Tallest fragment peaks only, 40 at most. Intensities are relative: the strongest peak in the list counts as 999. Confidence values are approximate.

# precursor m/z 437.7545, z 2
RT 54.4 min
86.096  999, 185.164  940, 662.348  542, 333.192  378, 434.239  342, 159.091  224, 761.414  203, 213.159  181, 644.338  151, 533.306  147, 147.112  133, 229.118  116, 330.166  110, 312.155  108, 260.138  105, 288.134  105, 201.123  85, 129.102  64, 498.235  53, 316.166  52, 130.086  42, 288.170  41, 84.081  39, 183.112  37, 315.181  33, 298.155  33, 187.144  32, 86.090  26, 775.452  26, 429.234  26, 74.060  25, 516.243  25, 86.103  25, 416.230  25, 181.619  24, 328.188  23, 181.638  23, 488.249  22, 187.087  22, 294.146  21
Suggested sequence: LVEVTWK
ID confidence: very strong
PTMs: none | Elemental formula: C42H67N9O11 | Calculated monoisotopic mass: 873.4960 Da | Error: -1.8 ppm | Explained intensity: 94% | Cleavages seen: 6 of 6 | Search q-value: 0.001 | Measured neutral mass: 873.494 Da | Order not fixed by the main ion series: none
Annotated peaks: 74.060 = immonium T, 84.081 = immonium K-NH3, 86.096 = immonium L/I, 129.102 = y1-H2O, 130.086 = y1-NH3, 147.112 = y1, 159.091 = immonium W, 183.112 = internal VT-H2O, 185.164 = a2, 201.123 = internal VT, 213.159 = b2, 229.118 = internal VE, 260.138 = internal TW-CO, 288.134 = internal TW, 312.155 = internal EVT-H2O, 315.181 = y2-H2O, 316.166 = y2-NH3, 328.188 = internal VEV, 330.166 = internal EVT, 333.192 = y2, 416.230 = y3-H2O, 429.234 = internal VEVT, 434.239 = y3, 516.243 = internal EVTW, 533.306 = y4, 644.338 = y5-H2O, 662.348 = y5, 761.414 = y6

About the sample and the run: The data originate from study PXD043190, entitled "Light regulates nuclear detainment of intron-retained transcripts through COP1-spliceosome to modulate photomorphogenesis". Sample organism: Arabidopsis thaliana. The sample: genotype: DCS2 overexpression (YFP tag); treatment: immunoprecipitation bait DCS2 (YFP tag). The proteins underwent trypsin digestion. Note that the data were acquired on Orbitrap Fusion with HCD fragmentation.